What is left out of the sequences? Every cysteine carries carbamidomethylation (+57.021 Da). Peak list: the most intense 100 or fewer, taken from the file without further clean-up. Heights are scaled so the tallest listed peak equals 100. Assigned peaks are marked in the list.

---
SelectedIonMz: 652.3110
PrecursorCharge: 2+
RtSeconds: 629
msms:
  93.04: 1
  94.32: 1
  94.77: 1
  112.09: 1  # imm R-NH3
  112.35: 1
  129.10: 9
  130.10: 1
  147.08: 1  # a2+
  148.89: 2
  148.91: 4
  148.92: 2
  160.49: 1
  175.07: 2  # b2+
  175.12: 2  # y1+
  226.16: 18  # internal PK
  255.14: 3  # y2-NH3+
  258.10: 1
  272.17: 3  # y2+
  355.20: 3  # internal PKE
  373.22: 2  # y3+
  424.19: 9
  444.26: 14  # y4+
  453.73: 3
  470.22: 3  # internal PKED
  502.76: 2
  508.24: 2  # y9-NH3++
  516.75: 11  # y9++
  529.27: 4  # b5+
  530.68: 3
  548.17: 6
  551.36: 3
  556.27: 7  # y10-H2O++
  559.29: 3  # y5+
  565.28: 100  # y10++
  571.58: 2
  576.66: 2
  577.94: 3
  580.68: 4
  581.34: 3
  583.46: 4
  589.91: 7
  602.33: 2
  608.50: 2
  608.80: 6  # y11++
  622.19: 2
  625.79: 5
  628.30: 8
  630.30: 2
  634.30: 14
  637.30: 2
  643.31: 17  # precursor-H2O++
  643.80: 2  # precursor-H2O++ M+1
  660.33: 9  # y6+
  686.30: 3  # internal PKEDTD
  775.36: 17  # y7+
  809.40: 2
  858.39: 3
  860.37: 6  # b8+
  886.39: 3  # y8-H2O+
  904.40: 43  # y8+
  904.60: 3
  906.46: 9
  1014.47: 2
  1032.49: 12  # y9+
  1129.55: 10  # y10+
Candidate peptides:
#1 SSPKEDTDATPR: 99%
Modifications: none | Monoisotopic mass: 1302.6052 Da | Mass error: +1.7 ppm | Bond coverage: 11 of 11 | From protein: Transcription factor/nuclear export subunit 2 (TGME49_270930, S8F4P7) | Residues: 260-271 | Organism: Toxoplasma gondii | Measured neutral mass: 1302.607 Da | Residues whose order the peaks leave open: none

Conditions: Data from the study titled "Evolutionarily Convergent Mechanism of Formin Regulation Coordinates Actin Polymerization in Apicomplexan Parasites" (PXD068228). The sample was prepared from Toxoplasma gondii ME49. The sample: strain: ME49; extract: in-gel tryptic digest. Proteolytic enzyme: trypsin. What were the spectra measured on? Orbitrap Eclipse.